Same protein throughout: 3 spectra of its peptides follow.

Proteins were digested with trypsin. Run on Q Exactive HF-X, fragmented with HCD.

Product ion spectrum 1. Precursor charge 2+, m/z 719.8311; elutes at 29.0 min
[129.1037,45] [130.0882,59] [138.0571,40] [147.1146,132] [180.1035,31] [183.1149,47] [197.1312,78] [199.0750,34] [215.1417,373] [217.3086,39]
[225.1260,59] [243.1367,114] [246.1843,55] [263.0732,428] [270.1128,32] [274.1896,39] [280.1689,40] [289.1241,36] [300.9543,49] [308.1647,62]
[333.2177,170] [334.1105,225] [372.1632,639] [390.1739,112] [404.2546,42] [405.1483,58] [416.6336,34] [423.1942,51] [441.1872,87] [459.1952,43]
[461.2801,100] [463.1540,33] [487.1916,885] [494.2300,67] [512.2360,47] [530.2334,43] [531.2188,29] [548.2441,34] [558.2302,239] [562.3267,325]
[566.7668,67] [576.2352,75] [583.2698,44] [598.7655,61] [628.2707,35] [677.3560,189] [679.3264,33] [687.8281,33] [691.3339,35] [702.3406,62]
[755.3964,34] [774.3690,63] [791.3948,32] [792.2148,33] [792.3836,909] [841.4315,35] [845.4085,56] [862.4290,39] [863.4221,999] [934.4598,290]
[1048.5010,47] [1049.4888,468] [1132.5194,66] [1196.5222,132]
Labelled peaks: 147.1146: y1 +K | 246.1843: y2 +V | 333.2177: y3 +S | 404.2546: y4 +A | 461.2801: y5 +G | 562.3267: y6 +T | 677.3560: y7 +D | 792.3836: y8 +N(deam) | 863.4221: y9 +A | 934.4598: y10 +A | 1049.4888: y11 +D | 1196.5222: y12 +M(ox) | 598.7655: y12++ | 243.1367: b2 +EI | 390.1739: b3 +M(ox) | 576.2352: b5 +DA | 129.1037: y1-H2O | 130.0882: y1-NH3 | 774.3690: y8-H2O | 845.4085: y9-H2O | 1132.5194: y12-CH4SO | 566.7668: y12-CH4SO++ | 225.1260: b2-H2O | 372.1632: b3-H2O | 487.1916: b4-H2O | 558.2302: b5-H2O | 215.1417: a2 | 548.2441: a5 | 687.8281: parent-CH4SO++ | 263.0732: internal M(ox)D | 334.1105: internal M(ox)DA | 405.1483: internal M(ox)DAA
Peptide call: EIM(ox)DAAN(deam)DTGASVK
Probability: 99%

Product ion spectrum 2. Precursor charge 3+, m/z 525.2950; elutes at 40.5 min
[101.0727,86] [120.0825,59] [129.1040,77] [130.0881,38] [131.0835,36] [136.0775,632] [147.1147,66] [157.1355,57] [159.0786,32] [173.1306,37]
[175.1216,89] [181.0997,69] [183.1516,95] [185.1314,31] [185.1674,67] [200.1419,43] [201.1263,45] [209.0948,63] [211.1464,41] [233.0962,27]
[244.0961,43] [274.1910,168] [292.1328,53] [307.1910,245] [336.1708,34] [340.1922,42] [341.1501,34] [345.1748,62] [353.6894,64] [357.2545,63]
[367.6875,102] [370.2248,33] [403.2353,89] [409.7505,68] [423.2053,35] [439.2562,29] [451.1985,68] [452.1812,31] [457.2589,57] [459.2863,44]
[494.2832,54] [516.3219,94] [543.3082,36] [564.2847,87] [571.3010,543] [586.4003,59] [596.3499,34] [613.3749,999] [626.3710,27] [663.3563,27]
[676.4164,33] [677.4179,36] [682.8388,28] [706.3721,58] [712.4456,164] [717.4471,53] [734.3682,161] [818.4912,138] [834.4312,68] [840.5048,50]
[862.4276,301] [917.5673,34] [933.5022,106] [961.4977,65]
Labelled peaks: 175.1216: y1 +R | 274.1910: y2 +V | 403.2353: y3 +E | 516.3219: y4 +I | 613.3749: y5 +P | 307.1910: y5++ | 712.4456: y6 +V | 840.5048: y7 +Q | 370.2248: b4 | 457.2589: b5 +S | 571.3010: b6 +N | 734.3682: b7 +Y | 367.6875: b7++ | 862.4276: b8 +Q | 961.4977: b9 +V | 596.3499: y5-NH3 | 120.0825: b2-NH3++ | 423.2053: b8-NH3++ | 543.3082: a6 | 706.3721: a7 | 834.4312: a8 | 933.5022: a9 | 183.1516: internal PI-CO | 211.1464: internal PI | 292.1328: internal YQ | 340.1922: internal PIE | 101.0727: Imm-Q | 136.0775: Imm-Y
Peptide call: RVGGSNYQVPIEVR
Probability: 99%

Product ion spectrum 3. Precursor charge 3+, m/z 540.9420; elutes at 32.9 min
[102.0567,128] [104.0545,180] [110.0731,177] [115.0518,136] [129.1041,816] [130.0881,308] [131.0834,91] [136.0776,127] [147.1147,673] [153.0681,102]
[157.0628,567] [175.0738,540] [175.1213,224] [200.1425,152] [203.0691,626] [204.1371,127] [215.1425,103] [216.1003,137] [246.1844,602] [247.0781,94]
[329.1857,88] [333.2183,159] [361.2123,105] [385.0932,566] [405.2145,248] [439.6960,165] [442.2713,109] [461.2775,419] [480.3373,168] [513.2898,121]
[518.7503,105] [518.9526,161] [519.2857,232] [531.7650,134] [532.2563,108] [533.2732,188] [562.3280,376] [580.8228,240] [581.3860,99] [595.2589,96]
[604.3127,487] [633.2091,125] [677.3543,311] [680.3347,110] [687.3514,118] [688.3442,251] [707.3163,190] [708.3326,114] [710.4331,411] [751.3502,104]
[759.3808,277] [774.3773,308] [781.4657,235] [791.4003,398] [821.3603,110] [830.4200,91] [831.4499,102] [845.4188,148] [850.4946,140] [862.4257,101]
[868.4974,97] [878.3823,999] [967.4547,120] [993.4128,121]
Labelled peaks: 147.1147: y1 +K | 246.1844: y2 +V | 333.2183: y3 +S | 461.2775: y5 +GA | 562.3280: y6 +T | 677.3543: y7 +D | 791.4003: y8 +N | 200.1425: b2 +AK | 329.1857: b3 +E | 442.2713: b4 +I | 688.3442: b6 +MD | 759.3808: b7 +A | 830.4200: b8 +A | 129.1041: y1-H2O | 130.0881: y1-NH3 | 774.3773: y8-NH3 | 845.4188: y9-NH3 | 216.1003: internal GAS | 102.0567: Imm-E | 104.0545: Imm-M
Peptide call: AKEIMDAANDTGASVK
Probability: 99%

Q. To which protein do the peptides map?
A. Small ribosomal subunit protein uS7 (rpsG, A0AB35G099, Leuconostoc gelidum).

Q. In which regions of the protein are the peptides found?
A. RVGGSNYQVPIEVR (79-92), AKEIMDAANDTGASVK (121-136), EIMDAANDTGASVK (123-136).

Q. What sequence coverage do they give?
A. 30/156 residues (19%).